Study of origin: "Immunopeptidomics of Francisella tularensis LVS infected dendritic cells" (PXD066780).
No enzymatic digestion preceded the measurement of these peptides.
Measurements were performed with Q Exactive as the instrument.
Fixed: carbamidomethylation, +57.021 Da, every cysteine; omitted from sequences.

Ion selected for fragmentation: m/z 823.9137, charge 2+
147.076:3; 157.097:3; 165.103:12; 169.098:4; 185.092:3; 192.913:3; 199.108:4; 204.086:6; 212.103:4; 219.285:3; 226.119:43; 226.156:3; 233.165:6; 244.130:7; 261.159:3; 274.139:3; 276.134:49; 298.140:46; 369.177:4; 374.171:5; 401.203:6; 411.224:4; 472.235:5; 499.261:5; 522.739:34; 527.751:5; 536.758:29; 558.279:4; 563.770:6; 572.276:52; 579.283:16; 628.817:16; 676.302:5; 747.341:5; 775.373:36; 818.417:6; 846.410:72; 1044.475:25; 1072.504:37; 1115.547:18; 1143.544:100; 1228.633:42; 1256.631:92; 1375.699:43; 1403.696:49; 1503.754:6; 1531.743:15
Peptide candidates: {"VGGERFEAPEALFQP": "99%"}
Chemical formula: C75H111N19O23
Monoisotopic mass: 1645.8100 Da
Error: +1.7 ppm
Explained intensity: 85%
Bond coverage: 10 of 14
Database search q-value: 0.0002
Source protein: Actin-related protein 2 (Actr2, P61161)
Position in protein: 254-268
Organism: Mus musculus
Neutral mass: 1645.813 Da
Order taken from the database: V1-G2, G3-R5, F6-E7
Assignments: 1143.544: b11, 1256.631: b12, 846.410: b8, 572.276: b11^2, 1403.696: b13, 276.134: int FQ, 298.140: int EAP, 1375.699: a13, 226.119: y2-H2O, 1228.633: a12, 1072.504: b10, 775.373: b7, 536.758: b10^2, 1115.547: a11, 628.817: b12^2, 1531.743: b14, 244.130: y2, 233.165: int LF-CO, 1503.754: a14, 818.417: a8, 499.261: b5, 472.235: b9^2, 527.751: b10-H2O^2, 374.171: y3-NH3, 411.224: int PEAL, 169.098: int AP, 369.177: int APEA, 261.159: int LF, 157.097: b2